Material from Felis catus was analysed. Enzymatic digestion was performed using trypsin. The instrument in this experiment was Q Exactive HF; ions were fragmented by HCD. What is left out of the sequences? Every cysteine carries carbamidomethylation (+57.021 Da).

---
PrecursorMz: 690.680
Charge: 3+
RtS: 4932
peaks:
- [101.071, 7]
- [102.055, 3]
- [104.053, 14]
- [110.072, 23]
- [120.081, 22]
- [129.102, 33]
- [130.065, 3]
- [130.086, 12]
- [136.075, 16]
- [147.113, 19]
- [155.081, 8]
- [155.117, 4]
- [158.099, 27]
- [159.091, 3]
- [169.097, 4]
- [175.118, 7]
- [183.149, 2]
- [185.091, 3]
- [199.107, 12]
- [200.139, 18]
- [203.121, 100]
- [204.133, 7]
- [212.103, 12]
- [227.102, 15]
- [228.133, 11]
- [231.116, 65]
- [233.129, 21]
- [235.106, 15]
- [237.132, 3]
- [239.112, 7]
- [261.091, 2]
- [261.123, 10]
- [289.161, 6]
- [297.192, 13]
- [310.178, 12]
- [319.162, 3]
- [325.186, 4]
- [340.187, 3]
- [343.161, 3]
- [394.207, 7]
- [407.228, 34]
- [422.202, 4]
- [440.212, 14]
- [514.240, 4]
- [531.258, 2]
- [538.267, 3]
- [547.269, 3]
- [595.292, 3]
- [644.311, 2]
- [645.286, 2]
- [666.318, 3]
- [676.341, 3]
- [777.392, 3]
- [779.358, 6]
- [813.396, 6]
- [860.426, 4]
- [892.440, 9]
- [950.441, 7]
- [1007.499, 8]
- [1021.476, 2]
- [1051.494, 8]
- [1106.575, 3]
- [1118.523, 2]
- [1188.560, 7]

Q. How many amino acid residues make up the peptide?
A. The peptide is 18 residues long.

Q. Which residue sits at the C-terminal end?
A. K, that is, lysine.

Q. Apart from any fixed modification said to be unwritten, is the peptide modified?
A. No, nothing to report.

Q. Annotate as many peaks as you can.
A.
mz,ion
147.113,y1 +K
310.178,y2 +Y
407.228,y3 +P
538.267,y4 +M
666.318,y5 +Q
813.396,y6 +F
950.441,y7 +H
1051.494,y8 +T
1188.560,y9 +H
644.311,y10++ +V
231.116,b2 +MV
129.102,y1-H2O
130.086,y1-NH3
261.123,y4-NH3++
203.121,a2
155.081,int PG
212.103,int PGG
228.133,int GGI
237.132,int VH
239.112,int HT
325.186,int IPGG
343.161,int GGID
440.212,int PGGID
514.240,int THFQ
101.071,imm(Q)
104.053,imm(M)
110.072,imm(H)
120.081,imm(F)
136.075,imm(Y)

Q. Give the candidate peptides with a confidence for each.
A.
#1 MVIPGGIDVHTHFQMPYK, probability 99%

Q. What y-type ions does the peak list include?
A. y1, y2, y3, y4, y5, y6, y7, y8, y9 and y10.

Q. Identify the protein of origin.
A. Amidohydrolase-related domain-containing protein (DPYSL3, A0ABI7Z0G8), residues 181 to 198 (other genes whose proteins hold it: 2).

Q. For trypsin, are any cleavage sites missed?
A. Zero missed sites.

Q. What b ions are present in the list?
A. b2.